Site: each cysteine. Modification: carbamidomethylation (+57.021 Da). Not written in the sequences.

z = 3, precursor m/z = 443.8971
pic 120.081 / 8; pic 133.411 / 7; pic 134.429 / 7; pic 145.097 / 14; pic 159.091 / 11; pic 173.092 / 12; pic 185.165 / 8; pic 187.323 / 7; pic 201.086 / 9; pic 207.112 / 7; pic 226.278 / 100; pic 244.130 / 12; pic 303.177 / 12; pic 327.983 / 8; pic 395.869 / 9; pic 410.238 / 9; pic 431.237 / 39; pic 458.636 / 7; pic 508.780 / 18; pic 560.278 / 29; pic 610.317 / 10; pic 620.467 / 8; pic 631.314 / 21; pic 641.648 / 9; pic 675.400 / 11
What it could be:
1. TAAALAEAAEGAAGR - 0.90
Mods: none
Calculated mass: 1328.6684 Da
Precursor mass error: +0.8 ppm
Intensity explained: 42%
Bond coverage: 6 of 14
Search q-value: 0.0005
Source protein: Uncharacterized protein (CHLRE_18g749797v5, A0A2K3CNK3)
Organism: Chlamydomonas reinhardtii
Neutral mass: 1328.669 Da
Order not shown by the fragments: T1-A2, A4-A8, G11-A12, A13-R15
Peak labels:
pic 120.081 / 8 "?"; pic 133.411 / 7 "?"; pic 134.429 / 7 "?"; pic 145.097 / 14 "a2"; pic 159.091 / 11 "?"; pic 173.092 / 12 "b2"; pic 185.165 / 8 "?"; pic 187.323 / 7 "?"; pic 201.086 / 9 "int. AE"; pic 207.112 / 7 "?"; pic 226.278 / 100 "?"; pic 244.130 / 12 "b3"; pic 303.177 / 12 "y3"; pic 327.983 / 8 "?"; pic 395.869 / 9 "?"; pic 410.238 / 9 "b5-H2O"; pic 431.237 / 39 "y5"; pic 458.636 / 7 "?"; pic 508.780 / 18 "?"; pic 560.278 / 29 "y6"; pic 610.317 / 10 "b7-H2O"; pic 620.467 / 8 "?"; pic 631.314 / 21 "y7"; pic 641.648 / 9 "?"; pic 675.400 / 11 "?"

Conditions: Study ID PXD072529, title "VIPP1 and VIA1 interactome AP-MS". Species in the dataset: Synechocystis sp. PCC 6803 and Chlamydomonas reinhardtii. Sample conditions: extract: co-immunoprecipitation eluate, in-gel trypsin digest. Protein digestion was performed with trypsin. Fragmentation by HCD.